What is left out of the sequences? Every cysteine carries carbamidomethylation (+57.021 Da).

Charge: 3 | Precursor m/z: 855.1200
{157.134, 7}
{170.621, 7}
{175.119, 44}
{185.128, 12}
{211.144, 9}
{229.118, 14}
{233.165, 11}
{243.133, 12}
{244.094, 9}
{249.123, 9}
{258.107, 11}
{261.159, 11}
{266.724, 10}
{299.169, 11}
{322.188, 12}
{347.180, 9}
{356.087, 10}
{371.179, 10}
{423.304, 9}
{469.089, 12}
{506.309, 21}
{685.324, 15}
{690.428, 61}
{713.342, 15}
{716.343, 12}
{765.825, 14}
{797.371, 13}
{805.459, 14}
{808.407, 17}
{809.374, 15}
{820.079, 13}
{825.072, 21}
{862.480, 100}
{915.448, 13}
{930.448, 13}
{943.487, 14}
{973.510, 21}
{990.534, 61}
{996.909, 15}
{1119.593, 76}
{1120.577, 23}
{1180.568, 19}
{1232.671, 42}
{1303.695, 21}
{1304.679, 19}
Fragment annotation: 157.134 (int. AL-CO), 175.119 (y1), 185.128 (int. AL), 229.118 (int. ID), 233.165 (int. LF-CO), 243.133 (int. LE), 244.094 (int. GDA), 249.123 (int. TF), 258.107 (int. EQ), 261.159 (int. LF), 299.169 (int. LAN), 322.188 (y2), 506.309 (y4), 690.428 (y6), 805.459 (y7), 862.480 (y8), 973.510 (y9-NH3), 990.534 (y9), 1119.593 (y10), 1232.671 (y11), 1303.695 (y12)
Possible sequences:
* VN(+0.98)TFSALANIDLALEQGDALALFR (50%)
* VNTFSALAN(+0.98)IDLALEQGDALALFR (35%)
* VNTFSALANIDLALEQGDALALFR at M+1 (5%)
Source protein: Ras GTPase-activating-like protein IQGAP1 (IQGAP1, P46940)
Residues: 303-326

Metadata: The sample was sourced from Homo sapiens. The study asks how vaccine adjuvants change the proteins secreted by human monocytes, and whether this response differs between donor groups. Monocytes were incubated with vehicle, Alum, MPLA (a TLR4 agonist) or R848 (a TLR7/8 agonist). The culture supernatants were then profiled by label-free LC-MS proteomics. Conditions of this sample: material: monocyte culture supernatant (secretome); method: SDS-PAGE in-gel digest, nanoLC-MS/MS Q Exactive HCD, label-free. enzyme=trypsin. Spectra were acquired by HCD fragmentation.